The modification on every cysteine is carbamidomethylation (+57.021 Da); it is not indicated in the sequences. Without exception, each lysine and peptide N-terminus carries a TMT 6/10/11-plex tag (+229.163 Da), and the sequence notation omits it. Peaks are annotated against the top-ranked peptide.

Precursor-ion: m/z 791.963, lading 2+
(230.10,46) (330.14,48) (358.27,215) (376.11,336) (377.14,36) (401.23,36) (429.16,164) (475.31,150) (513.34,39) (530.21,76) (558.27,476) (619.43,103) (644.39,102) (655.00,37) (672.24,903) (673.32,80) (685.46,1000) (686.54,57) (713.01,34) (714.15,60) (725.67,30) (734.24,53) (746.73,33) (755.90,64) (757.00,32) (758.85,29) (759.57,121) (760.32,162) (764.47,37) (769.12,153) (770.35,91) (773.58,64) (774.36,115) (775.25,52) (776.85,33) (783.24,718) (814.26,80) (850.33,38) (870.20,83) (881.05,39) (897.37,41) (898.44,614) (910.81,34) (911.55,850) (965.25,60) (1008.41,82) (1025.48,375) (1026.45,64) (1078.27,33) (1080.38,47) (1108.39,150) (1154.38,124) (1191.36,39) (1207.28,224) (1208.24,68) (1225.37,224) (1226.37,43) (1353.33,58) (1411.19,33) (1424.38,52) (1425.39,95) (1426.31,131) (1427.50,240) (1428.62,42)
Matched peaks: y4 685.46; b4 672.24; y6 911.55; parent-H2O²⁺ 783.24; b6 898.44; b3 558.27; y7 1025.48; y1 376.11; y9 1225.37; b1 358.27; b2 429.16; b5 769.12; b8 1108.39; y2 475.31; y8 1154.38; a4 644.39; y7-NH3 1008.41; b4+i 673.32; a3 530.21; y7+i 1026.45; y4+i 686.54; a1 330.14; y9+i 1226.37; y7²⁺ 513.34; y1+i 377.14; a2 401.23
Best candidate: QAENPEPLVK - confident, 99%
Elemental formula: C65[13C]8H121N15[15N]2O21; Share of listed intensity explained: 73%; Source protein: Cadherin-17 (Cdh17, Q9R100); Organism: Mus musculus; Precursor neutral mass: 1581.911 Da; Specificity: one end was not made by the enzyme; Order taken from the database: P7-L8

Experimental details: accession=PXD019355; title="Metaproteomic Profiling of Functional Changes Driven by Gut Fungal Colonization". The sample material stems from Mus musculus. Jejunal tissue lysed by bead-beating, trypsin digested, TMT 6-plex labelled, C18 nanoLC 120 min gradient, Orbitrap Fusion Lumos with MS2 and MS3 (SPS) acquisition. Conditions of this sample: material: jejunal tissue. Protease used: trypsin. How were the spectra acquired? On Orbitrap Fusion Lumos, using CID. The fragment scans are low resolution (about ±0.5 m/z).